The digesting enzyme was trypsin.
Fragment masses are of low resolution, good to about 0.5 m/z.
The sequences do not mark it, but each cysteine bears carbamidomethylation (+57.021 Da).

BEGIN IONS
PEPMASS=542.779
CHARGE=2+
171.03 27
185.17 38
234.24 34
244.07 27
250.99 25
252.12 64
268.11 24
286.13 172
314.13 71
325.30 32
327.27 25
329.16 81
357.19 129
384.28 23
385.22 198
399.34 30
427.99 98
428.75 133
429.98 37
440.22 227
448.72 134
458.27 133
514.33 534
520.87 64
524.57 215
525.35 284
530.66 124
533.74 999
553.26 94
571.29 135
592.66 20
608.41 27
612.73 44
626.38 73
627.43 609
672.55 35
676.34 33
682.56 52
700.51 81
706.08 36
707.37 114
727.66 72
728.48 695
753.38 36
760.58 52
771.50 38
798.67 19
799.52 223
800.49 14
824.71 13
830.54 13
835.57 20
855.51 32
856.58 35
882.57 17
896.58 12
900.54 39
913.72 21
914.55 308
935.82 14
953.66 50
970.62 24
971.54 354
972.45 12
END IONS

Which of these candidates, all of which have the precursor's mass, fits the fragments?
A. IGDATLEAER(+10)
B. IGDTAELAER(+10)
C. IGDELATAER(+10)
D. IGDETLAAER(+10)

Answer: A, IGDATLEAER(+10). The b and y ions that match come to 17 for A, 13 for B, 11 for C and 11 for D.

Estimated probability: 99%
Fragment ions: {"parent-H2O++": 533.74, "y6+": 728.48, "y5+": 627.43, "y4+": 514.33, "y9+": 971.54, "y8+": 914.55, "b5-H2O+": 440.22, "y7+": 799.52, "y3+": 385.22, "b3+": 286.13, "b6+": 571.29, "b5+": 458.27, "b4+": 357.19, "b7+": 700.51, "a4+": 329.16, "b9+": 900.54, "b8+": 771.50, "y1+": 185.17, "b8-H2O+": 753.38, "b3-H2O+": 268.11, "b9-H2O+": 882.57, "y7+ M+1": 800.49, "y9+ M+1": 972.45}